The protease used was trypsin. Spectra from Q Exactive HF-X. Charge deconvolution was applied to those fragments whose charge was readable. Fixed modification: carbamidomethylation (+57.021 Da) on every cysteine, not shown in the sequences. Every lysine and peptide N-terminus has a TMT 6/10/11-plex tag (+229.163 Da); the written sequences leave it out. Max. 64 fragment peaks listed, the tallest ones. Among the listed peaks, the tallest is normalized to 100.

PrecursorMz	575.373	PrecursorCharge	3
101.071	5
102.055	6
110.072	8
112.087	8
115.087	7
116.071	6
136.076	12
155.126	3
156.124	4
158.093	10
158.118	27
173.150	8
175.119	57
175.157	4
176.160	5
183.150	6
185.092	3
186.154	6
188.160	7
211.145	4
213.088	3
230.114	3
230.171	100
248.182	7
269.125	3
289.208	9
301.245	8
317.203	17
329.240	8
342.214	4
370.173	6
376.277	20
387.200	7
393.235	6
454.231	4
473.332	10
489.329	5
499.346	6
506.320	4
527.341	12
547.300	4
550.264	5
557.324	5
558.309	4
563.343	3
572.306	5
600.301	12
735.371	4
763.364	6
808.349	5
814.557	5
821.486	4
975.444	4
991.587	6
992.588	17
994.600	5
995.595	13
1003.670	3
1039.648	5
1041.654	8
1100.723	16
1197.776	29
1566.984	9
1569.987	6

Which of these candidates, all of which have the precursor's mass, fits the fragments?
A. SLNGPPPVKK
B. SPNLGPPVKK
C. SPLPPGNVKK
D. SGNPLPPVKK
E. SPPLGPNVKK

The peptide is SPLPPGNVKK (C). Matched b and y ions per candidate: 3 for A, 3 for B, 7 for C, 3 for D and 4 for E.

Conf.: 99%
Fragment assignments:
m/z 230.171: cleaved tag
m/z 289.208: a1
m/z 317.203: b1
m/z 376.277: y1
m/z 499.346: a3
m/z 527.341: b3
m/z 991.587: b8
m/z 1003.670: y5
m/z 1100.723: y6
m/z 1197.776: y7